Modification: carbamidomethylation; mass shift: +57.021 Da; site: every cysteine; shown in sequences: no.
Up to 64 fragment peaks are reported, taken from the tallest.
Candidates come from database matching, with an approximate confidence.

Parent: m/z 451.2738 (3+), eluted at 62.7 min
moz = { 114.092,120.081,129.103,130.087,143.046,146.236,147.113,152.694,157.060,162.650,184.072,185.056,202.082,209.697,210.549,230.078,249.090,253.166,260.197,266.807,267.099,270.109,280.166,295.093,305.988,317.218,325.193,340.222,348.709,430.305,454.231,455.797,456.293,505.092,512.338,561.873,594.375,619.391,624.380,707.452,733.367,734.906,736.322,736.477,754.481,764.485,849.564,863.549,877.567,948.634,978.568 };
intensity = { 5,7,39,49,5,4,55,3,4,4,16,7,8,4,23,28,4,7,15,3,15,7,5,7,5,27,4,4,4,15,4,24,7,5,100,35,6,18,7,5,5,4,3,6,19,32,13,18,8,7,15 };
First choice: NDVIRPNILGIK
Confidence: very high, 99%
Formula: C60H106N18O17
Error: +0.9 ppm
Bonds covered: 9 of 11
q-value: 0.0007
Fragment matches:
147.113,y1
260.197,y2
317.218,y3
430.305,y4
754.481,y7
455.797,y8++
512.338,y9++
561.873,y10++
619.391,y11++
230.078,b2
129.103,y1-H2O
130.087,y1-NH3
202.082,a2

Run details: Sample origin: Clostridioides difficile 630. Spore protein pellets in 8 M urea/100 mM NH4HCO3, sonicated, reduced (TCEP), alkylated (iodoacetamide), digested with Lys-C then trypsin, C18 desalted; nLC-1000 coupled to Q Exactive HF, DDA. Recorded for this sample: strain: 630; material: spores; extract: total spore proteins, urea 8 M. Peptides were generated by digestion with trypsin. Fragmentation: HCD; instrument: Q Exactive HF.